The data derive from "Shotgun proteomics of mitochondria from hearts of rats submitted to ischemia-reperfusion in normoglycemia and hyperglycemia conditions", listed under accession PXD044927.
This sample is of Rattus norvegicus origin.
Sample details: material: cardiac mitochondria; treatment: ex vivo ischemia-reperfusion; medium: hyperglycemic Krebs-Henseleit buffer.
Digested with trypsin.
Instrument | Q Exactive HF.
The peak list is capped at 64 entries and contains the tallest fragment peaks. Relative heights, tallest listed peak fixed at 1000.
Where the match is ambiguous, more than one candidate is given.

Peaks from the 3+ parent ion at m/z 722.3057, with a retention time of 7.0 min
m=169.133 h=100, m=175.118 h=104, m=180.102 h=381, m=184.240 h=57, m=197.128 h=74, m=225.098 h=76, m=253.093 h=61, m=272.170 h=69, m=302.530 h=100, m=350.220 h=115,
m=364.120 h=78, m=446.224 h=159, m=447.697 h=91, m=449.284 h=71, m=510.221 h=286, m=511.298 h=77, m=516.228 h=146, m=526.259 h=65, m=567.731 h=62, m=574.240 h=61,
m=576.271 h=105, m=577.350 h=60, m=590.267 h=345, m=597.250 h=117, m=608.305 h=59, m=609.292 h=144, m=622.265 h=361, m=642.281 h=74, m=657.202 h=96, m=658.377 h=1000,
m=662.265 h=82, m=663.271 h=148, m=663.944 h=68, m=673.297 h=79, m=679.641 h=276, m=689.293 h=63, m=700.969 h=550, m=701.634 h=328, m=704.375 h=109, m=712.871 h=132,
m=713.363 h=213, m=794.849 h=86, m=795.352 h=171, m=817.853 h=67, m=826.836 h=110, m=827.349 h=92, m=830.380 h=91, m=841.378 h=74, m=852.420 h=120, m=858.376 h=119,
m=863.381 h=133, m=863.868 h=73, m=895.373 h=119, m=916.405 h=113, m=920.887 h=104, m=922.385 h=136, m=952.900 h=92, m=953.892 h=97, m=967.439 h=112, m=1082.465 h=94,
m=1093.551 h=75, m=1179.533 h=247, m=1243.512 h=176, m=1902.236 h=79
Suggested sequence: LM(+15.99)DHGQSHPDDKDM(+15.99)YSTR, 99%
Elemental formula: C87H133N27O34S2
Calculated monoisotopic mass: 2163.8950 Da
Precursor mass error: +0.1 ppm
Explained intensity: 42%
Observed mass: 2163.895 Da
Order taken from the database: L1-M2, G5-H8, Y15-T17
Interpreted peaks: {"y1+": 175.118, "b2-CH4SO+": 197.128, "b9++": 510.221, "y8++": 516.228, "y4+": 526.259, "b10++": 567.731, "y10-CH4SO++": 590.267, "y15+++": 597.250, "y5-CH4SO+": 609.292, "y10++": 622.265, "y5+": 673.297, "b12++": 689.293, "parent-CH4SO+++": 700.969, "y14-CH4SO++": 794.849, "y14-H2O++": 817.853, "y14++": 826.836, "y7-CH4SO+": 852.420, "y15-CH4SO++": 863.381, "y15++": 895.373, "y7+": 916.405, "y16-CH4SO++": 920.887, "b8+": 922.385, "y16++": 952.900, "y8-CH4SO+": 967.439, "y9-CH4SO+": 1082.465, "y10+": 1243.512}